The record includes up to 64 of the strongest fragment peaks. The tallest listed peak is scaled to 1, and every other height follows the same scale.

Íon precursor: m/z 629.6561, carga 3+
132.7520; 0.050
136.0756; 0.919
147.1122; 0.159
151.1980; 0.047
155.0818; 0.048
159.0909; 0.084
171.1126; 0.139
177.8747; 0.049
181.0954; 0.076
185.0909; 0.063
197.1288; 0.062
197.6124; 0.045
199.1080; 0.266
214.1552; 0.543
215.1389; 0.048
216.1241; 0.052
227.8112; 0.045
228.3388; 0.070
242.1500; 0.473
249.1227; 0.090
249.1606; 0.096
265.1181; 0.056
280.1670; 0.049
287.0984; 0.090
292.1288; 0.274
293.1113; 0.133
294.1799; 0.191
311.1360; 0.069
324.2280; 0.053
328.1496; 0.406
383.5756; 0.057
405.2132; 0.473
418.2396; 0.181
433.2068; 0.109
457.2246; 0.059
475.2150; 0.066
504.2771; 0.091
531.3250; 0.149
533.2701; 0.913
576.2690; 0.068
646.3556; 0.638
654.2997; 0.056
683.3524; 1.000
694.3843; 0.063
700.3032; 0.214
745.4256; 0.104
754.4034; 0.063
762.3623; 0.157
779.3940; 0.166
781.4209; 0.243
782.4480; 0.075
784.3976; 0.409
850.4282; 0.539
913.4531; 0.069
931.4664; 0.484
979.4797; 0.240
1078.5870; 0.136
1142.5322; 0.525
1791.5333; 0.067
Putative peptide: [+57.0215]-AIYQIVYEAQEEVFK, probability 70%
Measured neutral mass: 1885.946 Da
What each peak is: 136.0756 is imm. Y; 533.2701 is b4; 646.3556 is b5; 214.1552 is a2; 850.4282 is y7; 1142.5322 is y9; 242.1500 is b2; 405.2132 is b3; 292.1288 is internal-YQ; 979.4797 is y8; 294.1799 is y2; 779.3940 is y6; 147.1122 is y1; 762.3623 is y6-NH3; 293.1113 is internal-YE; 745.4256 is b6; 504.2771 is y4-H2O; 197.1288 is y3++; 265.1181 is internal-YE-CO

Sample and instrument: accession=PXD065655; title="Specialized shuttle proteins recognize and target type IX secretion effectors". Sample source (organism): Flavobacterium johnsoniae. The sample: strain: CJ1827 (streptomycin-resistant derivative of ATCC 17061); material: cell lysate; medium: Casitone Yeast Extract (CYE); extract: anti-GFP co-immunoprecipitation after DSSO cross-linking. Proteins were digested with trypsin. What were the spectra measured on? Q Exactive Plus. Peaks come from MaxQuant's processed lists, in which most multiply charged fragments are given as 1+.